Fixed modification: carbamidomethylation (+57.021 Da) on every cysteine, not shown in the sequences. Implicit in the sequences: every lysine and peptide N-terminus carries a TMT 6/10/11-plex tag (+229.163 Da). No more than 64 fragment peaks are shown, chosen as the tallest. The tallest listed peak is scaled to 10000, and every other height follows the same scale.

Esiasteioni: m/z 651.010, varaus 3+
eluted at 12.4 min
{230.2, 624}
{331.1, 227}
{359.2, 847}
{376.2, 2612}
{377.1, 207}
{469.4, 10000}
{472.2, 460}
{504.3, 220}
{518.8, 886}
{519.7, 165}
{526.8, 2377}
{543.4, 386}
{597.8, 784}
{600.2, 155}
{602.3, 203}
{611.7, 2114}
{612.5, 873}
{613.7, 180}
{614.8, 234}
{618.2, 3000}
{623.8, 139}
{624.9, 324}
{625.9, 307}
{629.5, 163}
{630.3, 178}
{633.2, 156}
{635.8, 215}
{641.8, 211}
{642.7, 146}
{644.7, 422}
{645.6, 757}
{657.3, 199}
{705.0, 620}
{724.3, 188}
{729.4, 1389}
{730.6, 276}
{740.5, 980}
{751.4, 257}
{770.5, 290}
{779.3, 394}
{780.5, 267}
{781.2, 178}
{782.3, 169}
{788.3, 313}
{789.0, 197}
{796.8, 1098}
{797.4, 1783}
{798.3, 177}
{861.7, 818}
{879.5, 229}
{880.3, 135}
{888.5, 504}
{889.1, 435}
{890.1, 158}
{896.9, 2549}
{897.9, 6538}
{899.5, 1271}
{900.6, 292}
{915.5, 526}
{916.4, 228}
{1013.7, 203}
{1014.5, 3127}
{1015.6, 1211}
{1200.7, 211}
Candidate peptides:
- ELAGGLEDGEPQQK + a sodium ion in place of a proton (+21.982 Da) (site open) (very likely)
Organism: Homo sapiens
Annotated peaks:
{230.2, 624} (?)
{331.1, 227} (a1)
{359.2, 847} (b1)
{376.2, 2612} (y1)
{377.1, 207} (y1 isotope)
{469.4, 10000} (y6^2)
{472.2, 460} (b2)
{504.3, 220} (y2)
{518.8, 886} (?)
{519.7, 165} (?)
{526.8, 2377} (y7^2)
{543.4, 386} (b3)
{597.8, 784} (?)
{600.2, 155} (?)
{602.3, 203} (?)
{611.7, 2114} (b10^2)
{612.5, 873} (?)
{613.7, 180} (?)
{614.8, 234} (?)
{618.2, 3000} (?)
{623.8, 139} (?)
{624.9, 324} (?)
{625.9, 307} (?)
{629.5, 163} (?)
{630.3, 178} (?)
{633.2, 156} (?)
{635.8, 215} (?)
{641.8, 211} (?)
{642.7, 146} (?)
{644.7, 422} (?)
{645.6, 757} (?)
{657.3, 199} (?)
{705.0, 620} (y11^2)
{724.3, 188} (?)
{729.4, 1389} (y4)
{730.6, 276} (y4 isotope)
{740.5, 980} (y12^2)
{751.4, 257} (?)
{770.5, 290} (b6)
{779.3, 394} (b13-18^2)
{780.5, 267} (?)
{781.2, 178} (?)
{782.3, 169} (?)
{788.3, 313} (?)
{789.0, 197} (?)
{796.8, 1098} (y13^2)
{797.4, 1783} (?)
{798.3, 177} (?)
{861.7, 818} (?)
{879.5, 229} (?)
{880.3, 135} (?)
{888.5, 504} (?)
{889.1, 435} (?)
{890.1, 158} (?)
{896.9, 2549} (?)
{897.9, 6538} (?)
{899.5, 1271} (b7)
{900.6, 292} (b7 isotope)
{915.5, 526} (?)
{916.4, 228} (?)
{1013.7, 203} (?)
{1014.5, 3127} (b8)
{1015.6, 1211} (b8 isotope)
{1200.7, 211} (?)

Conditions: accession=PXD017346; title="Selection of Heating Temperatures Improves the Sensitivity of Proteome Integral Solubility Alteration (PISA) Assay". The sample analysed here came from Homo sapiens. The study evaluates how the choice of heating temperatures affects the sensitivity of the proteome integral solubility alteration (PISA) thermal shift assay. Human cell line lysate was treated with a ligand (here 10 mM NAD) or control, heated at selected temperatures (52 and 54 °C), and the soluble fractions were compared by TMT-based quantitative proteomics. Peptides were generated by digestion with trypsin. Spectra from Orbitrap Fusion, fragmentation method CID. Low-resolution MS/MS; allow 0.5 m/z on fragment masses.